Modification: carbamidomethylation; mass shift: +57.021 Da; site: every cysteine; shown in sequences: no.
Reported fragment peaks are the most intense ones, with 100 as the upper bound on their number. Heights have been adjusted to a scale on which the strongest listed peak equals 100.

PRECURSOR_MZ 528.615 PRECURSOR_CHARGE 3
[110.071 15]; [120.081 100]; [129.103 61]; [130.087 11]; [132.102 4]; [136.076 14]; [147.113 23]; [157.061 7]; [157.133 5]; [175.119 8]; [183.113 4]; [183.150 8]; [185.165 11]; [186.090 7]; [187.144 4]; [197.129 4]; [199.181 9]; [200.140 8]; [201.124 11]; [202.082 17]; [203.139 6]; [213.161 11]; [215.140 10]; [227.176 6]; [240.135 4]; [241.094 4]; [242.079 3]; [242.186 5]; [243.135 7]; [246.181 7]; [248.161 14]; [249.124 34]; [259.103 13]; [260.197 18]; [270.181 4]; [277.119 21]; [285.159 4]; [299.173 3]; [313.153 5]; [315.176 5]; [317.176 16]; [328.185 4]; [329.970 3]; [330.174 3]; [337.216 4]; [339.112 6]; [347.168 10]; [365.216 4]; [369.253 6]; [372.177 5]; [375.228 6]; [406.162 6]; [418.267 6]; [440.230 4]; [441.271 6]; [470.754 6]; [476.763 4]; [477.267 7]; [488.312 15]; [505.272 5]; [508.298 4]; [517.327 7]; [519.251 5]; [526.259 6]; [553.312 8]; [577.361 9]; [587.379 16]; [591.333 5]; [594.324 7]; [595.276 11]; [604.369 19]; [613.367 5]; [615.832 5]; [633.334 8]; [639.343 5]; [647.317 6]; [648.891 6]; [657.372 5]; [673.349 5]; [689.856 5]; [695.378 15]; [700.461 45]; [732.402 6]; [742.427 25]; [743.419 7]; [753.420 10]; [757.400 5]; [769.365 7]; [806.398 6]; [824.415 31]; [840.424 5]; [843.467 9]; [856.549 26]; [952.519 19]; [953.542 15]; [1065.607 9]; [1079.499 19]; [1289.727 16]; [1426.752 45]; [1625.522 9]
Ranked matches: {"FEEIIKETSNFVK": "confident"}
Chemical formula: C73H114N16O23
Monoisotopic mass: 1582.8243 Da
Share of listed intensity explained: 38%
Bond coverage: 10 of 12
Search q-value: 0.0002
Protein's organism: Candida albicans
Peak identities: immonium F (120.08), y1-H2O+ (129.10), y1-NH3+ (130.09), y1+ (147.11), y3++ (197.13), y2+ (246.18), a2+ (249.12), b2-H2O+ (259.10), b2+ (277.12), int(EEI) (372.18), b3+ (406.16), y8++ (476.76), b4+ (519.25), y5+ (594.32), y6+ (695.38), b6-H2O+ (742.43), y7-H2O+ (806.40), y7+ (824.42), y8+ (952.52), y9+ (1065.61), y11-H2O+ (1289.73)
Probably co-isolated: NSGVLVIDLK [z=2] - b2+ (202.08), y2+ (260.20), y3+ (375.23), y4+ (488.31), y5+ (587.38), y6+ (700.46), y8+ (856.55)

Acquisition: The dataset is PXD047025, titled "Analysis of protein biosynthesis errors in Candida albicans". The biological material was derived from Candida albicans. The digestion used trypsin. Mass spectrometer used: Q Exactive.